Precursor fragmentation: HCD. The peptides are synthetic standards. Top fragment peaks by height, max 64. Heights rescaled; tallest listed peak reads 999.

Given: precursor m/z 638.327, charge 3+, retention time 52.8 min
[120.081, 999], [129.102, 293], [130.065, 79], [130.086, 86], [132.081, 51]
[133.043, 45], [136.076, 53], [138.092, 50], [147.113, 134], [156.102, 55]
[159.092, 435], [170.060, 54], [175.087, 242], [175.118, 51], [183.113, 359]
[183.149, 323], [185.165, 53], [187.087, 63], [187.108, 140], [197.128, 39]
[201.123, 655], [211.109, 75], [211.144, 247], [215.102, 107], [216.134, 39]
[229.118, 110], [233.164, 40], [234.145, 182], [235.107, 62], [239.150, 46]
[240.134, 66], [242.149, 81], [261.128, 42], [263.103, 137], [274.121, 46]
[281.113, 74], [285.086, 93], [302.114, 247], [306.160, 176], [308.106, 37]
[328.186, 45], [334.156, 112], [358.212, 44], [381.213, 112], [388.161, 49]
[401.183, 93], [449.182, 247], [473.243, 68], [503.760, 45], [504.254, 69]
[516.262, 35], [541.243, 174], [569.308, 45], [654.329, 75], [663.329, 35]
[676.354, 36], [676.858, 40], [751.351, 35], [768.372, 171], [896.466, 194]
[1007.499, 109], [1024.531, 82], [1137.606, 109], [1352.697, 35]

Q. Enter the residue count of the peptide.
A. Peptide length = 15 residues.

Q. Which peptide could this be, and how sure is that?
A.
1) EVFWDVLQKNLC[+57.0215]FSK | 0.99

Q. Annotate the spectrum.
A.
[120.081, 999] [imm F], [129.102, 293] [y1-H2O+], [130.065, 79] [n/a], [130.086, 86] [y1-NH3+], [132.081, 51] [n/a]
[133.043, 45] [imm C(cam)], [136.076, 53] [n/a], [138.092, 50] [n/a], [147.113, 134] [y1+], [156.102, 55] [n/a]
[159.092, 435] [imm W], [170.060, 54] [n/a], [175.087, 242] [n/a], [175.118, 51] [n/a], [183.113, 359] [n/a]
[183.149, 323] [n/a], [185.165, 53] [n/a], [187.087, 63] [n/a], [187.108, 140] [int(DV-CO)], [197.128, 39] [n/a]
[201.123, 655] [a2+], [211.109, 75] [b2-H2O+], [211.144, 247] [n/a], [215.102, 107] [int(DV)], [216.134, 39] [y2-H2O+]
[229.118, 110] [b2+], [233.164, 40] [n/a], [234.145, 182] [y2+], [235.107, 62] [int(FS)], [239.150, 46] [n/a]
[240.134, 66] [n/a], [242.149, 81] [int(LQ)], [261.128, 42] [n/a], [263.103, 137] [n/a], [274.121, 46] [int(LC[+57.0215])]
[281.113, 74] [n/a], [285.086, 93] [n/a], [302.114, 247] [int(WD)], [306.160, 176] [int(FW-CO)], [308.106, 37] [int(C[+57.0215]F)]
[328.186, 45] [int(DVL)], [334.156, 112] [int(FW)], [358.212, 44] [n/a], [381.213, 112] [y3+], [388.161, 49] [n/a]
[401.183, 93] [int(WDV)], [449.182, 247] [int(FWD)], [473.243, 68] [n/a], [503.760, 45] [y8-H2O++], [504.254, 69] [y8-NH3++]
[516.262, 35] [int(KNLC[+57.0215])], [541.243, 174] [y4+], [569.308, 45] [y9++], [654.329, 75] [y5+], [663.329, 35] [n/a]
[676.354, 36] [y11++], [676.858, 40] [y11++ isotope], [751.351, 35] [y6-NH3+], [768.372, 171] [y6+], [896.466, 194] [y7+]
[1007.499, 109] [y8-NH3+], [1024.531, 82] [y8+], [1137.606, 109] [y9+], [1352.697, 35] [n/a]